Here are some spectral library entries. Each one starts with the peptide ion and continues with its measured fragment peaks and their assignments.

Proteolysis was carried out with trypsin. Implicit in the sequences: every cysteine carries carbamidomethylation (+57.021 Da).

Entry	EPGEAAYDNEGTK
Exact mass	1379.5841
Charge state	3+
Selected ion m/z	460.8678
m/e RelativeIntensity Ion
84.087 92
102.059 110
129.102 95 y1-18
136.075 903 Y immonium
136.091 84
147.111 83 y1
159.078 83 GT internal
181.095 131
187.068 469
207.108 84
209.092 402 b2-18
212.106 85
241.083 85
248.158 86 y2
251.101 106
258.107 565 GEA internal
267.109 106
279.093 112
284.121 168 b3
301.146 77
305.173 425
305.187 226 y3
329.150 148
355.166 186
367.166 121
395.143 205
395.158 421 b4-18
416.215 150 y4-18
420.190 186
421.169 83 AAYD internal
426.199 187 PGEAA internal
434.225 209 y4
439.186 110
443.285 114
448.186 140
466.195 714 b5-18
484.204 244 b5
519.216 79
527.245 113 a6
531.243 196 y5-17
537.234 422 b6-18
548.262 592 y5
548.286 150
549.278 121
555.239 628 b6
628.265 138
645.273 93 y6-18
646.261 309 y6-17
663.277 613
663.301 1000 y6
720.330 135
720.358 83
791.318 101
807.368 186
807.390 102
809.326 92
809.334 186 y7-17
809.358 103
826.336 328
826.367 668 y7
897.399 104 y8
919.355 121
919.414 139
920.463 148
END
Reliability: very strong, 99%